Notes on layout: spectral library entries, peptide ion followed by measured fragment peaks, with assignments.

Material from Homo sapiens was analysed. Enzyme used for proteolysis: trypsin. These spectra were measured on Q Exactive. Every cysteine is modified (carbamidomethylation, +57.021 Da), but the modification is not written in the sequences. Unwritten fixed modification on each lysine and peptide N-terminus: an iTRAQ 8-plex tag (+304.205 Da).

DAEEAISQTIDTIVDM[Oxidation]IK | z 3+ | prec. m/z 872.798
	110.071  217
	133.086  316
	136.076  358
	141.092  76
	143.100  184
	145.100  197
	145.110  83
	147.108  201
	159.092  61
	159.103  66
	160.088  65
	163.099  132
	175.119  196
	187.143  256
	201.183  515
	203.183  173
	205.190  156
	212.103  157
	215.139  212
	216.097  234
	217.081  65
	219.193  449
	221.194  159
	223.201  84
	244.263  164
	253.079  169
	255.086  312
	256.263  334
	257.092  72
	259.092  196
	274.273  276
	284.294  150
	288.290  697
	299.133  297 int(SQT-H2O)
	305.208  239 whole tag
	312.154  69 int(TID-H2O)
	317.144  66 int(SQT)
	323.219  147
	330.165  63 int(TID)
	375.184  67
	410.701  202
	418.293  145
	420.236  274 b1
	451.163  155
	451.314  999 y1
	467.244  62
	491.276  88 b2
	510.760  61
	564.396  274 y2
	580.347  71
	616.304  300
	620.316  218 b3
	625.311  168
	711.432  191 y3
	749.354  464 b4
	762.457  161 y4-CH4SO
	820.393  824 b5
	826.456  176 y4
	861.520  176
	925.521  222 y5
	933.477  633 b6
	1002.499  76 b7-H2O
	1020.509  196 b7
	1231.608  76 b9-H2O
Match confidence: 0.99

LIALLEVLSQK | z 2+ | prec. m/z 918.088
	101.071  47 Q immonium
	102.055  44 E immonium
	110.071  64
	136.076  114
	139.087  102
	141.093  173
	141.102  51
	143.100  252
	145.100  217
	145.110  133
	147.109  224
	149.116  84
	159.092  31
	159.103  57
	161.111  55
	163.098  35
	163.111  88
	175.118  51
	183.113  28 int(LS-H2O)
	201.124  51 int(LS)
	201.182  432
	203.183  196
	205.190  106
	219.193  249
	221.193  146
	223.201  55
	226.118  29
	229.118  47 int(EV)
	230.248  145
	255.085  44
	274.274  908
	298.212  46 int(IAL)
	304.224  73
	305.208  219
	318.300  103
	390.298  139 a1
	406.258  29
	417.294  56
	418.293  999 b1
	451.314  337 y1
	503.381  63 a2
	505.327  137
	531.378  383 b2
	562.347  48 y2-NH3
	579.376  51 y2
	602.414  464 b3
	666.403  208 y3
	687.506  50 a4
	715.497  362 b4
	770.468  64
	779.492  104 y4
	828.580  141 b5
	878.557  52 y5
	957.625  223 b6
	1007.594  91 y6
	1056.696  121 b7
	1057.683  55
	1120.684  97 y7
	1233.749  49 y8
	1304.811  86 y9
	1417.873  77 y10
	1418.898  42
	1530.980  99
	1531.955  52
Match confidence: 0.99